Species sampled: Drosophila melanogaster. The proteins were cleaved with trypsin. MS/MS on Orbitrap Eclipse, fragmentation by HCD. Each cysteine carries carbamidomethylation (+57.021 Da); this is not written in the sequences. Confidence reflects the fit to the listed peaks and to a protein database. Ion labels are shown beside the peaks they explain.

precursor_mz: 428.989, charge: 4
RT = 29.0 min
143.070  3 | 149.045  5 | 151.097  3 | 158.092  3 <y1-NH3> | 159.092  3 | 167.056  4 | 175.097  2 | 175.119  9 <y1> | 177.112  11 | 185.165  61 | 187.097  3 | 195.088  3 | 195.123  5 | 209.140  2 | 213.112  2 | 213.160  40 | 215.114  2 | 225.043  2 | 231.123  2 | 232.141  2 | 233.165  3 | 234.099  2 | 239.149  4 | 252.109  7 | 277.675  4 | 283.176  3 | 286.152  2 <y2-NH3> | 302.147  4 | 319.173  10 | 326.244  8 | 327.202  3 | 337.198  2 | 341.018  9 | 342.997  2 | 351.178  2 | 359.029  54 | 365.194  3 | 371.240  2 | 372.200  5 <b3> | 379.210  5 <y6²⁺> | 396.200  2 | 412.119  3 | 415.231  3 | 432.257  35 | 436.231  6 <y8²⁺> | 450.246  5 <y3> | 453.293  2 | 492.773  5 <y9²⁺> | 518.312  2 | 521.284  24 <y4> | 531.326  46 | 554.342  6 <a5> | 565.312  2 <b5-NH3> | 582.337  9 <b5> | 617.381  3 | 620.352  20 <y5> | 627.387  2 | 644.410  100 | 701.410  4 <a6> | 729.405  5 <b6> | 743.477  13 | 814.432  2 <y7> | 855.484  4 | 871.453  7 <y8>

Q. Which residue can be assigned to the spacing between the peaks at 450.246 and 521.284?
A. Observed 71.038, residue mass 71.037, matched to alanine (A).

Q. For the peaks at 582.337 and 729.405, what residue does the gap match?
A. The interval measures 147.068 and matches phenylalanine (F), residue mass 147.068.

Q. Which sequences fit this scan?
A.
  TNRPLFLGGHVAFQR (secure)
Likely co-fragmented peptide: IVIVLSGR, charge 2, m/z 428.78; its peaks: b2 213.160, y2 232.141, y3 319.173, b3 326.244, y4 432.257, y5 531.326, y6 644.410, y7 743.477